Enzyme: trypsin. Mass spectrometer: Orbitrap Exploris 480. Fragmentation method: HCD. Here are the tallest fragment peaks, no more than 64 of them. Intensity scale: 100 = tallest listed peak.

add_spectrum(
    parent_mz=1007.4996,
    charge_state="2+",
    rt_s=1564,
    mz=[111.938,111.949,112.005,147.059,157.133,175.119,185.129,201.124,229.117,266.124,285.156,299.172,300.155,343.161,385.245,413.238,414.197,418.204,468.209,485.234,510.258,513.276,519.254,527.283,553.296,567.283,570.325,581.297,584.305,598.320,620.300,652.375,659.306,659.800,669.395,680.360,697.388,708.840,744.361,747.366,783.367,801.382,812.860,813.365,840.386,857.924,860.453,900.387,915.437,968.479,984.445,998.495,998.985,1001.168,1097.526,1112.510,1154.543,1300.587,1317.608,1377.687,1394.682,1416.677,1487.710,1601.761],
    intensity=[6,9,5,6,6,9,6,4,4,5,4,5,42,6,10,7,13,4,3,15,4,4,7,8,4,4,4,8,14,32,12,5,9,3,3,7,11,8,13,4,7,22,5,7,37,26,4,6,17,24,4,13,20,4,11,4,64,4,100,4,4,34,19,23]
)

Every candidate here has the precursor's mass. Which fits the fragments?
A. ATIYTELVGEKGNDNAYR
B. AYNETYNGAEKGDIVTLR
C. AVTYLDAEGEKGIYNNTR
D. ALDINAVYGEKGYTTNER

Answer: D
Count of matched b and y ions: 2 for A, 2 for B, 1 for C and 26 for D.

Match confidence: very strong
Peak identities: y11 = 1317.61; y10 = 1154.54; b3 = 300.16; y7 = 840.39; y12 = 1416.68; b6 = 598.32; y15^2+ = 857.92; y8 = 968.48; y14 = 1601.76; y14^2+ = 801.38; parent-NH3^2+ = 998.99; y13 = 1487.71; y16^2+ = 915.44; y13^2+ = 744.36; parent-H2O^2+ = 998.50; internal DINA = 414.20; y5 = 620.30; b7 = 697.39; y9 = 1097.53; a4 = 385.25; y11^2+ = 659.31; y1 = 175.12; b6-NH3 = 581.30; y12^2+ = 708.84; b5 = 527.28; b4 = 413.24; b7-NH3 = 680.36; y4 = 519.25; y6 = 783.37; a2 = 157.13; b2 = 185.13; internal DIN = 343.16; internal INA = 299.17; y11-NH3 = 1300.59; internal LD = 229.12; internal LD-CO = 201.12; internal NAV = 285.16; a6 = 570.33; b5-NH3 = 510.26; y3 = 418.20; b8 = 860.45; a7 = 669.40